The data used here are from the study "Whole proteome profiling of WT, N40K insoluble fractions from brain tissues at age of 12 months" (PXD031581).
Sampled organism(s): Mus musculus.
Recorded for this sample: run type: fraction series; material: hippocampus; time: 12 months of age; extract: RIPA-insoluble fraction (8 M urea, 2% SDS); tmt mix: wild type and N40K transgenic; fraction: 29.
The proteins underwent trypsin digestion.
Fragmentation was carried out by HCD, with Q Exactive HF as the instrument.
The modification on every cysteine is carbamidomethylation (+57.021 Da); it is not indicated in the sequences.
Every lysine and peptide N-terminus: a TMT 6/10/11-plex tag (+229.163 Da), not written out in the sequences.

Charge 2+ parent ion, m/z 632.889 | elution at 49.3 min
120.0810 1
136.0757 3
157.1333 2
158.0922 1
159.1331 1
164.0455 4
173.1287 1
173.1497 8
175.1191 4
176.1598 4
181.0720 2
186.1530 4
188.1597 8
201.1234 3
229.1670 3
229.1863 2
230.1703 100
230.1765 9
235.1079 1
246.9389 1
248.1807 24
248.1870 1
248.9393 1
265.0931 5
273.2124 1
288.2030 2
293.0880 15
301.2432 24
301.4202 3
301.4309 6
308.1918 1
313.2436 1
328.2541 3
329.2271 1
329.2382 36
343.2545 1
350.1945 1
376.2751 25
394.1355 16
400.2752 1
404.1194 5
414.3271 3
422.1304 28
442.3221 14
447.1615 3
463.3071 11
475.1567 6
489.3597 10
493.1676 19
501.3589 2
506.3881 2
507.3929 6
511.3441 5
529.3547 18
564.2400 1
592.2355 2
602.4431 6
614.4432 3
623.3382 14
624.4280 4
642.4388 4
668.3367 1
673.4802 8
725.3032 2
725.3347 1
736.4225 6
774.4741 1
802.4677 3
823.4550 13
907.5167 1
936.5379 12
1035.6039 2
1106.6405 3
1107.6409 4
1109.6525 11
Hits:
1. VISICSK (prob. 50%)
2. VLSLCSK (prob. 50%)
The I/L forms fit the peaks equally well.
Observed mass: 1263.763 Da
Peak labels (top candidate):
* 376.2751 = y1
* 463.3071 = y2
* 623.3382 = y3
* 736.4225 = y4
* 823.4550 = y5
* 936.5379 = y6
* 329.2382 = b1
* 442.3221 = b2
* 529.3547 = b3
* 642.4388 = b4
* 802.4677 = b5
* 511.3441 = b3-H2O
* 624.4280 = b4-H2O
* 301.2432 = a1
* 414.3271 = a2
* 501.3589 = a3
* 614.4432 = a4
* 774.4741 = a5
* 230.1703 = intact tag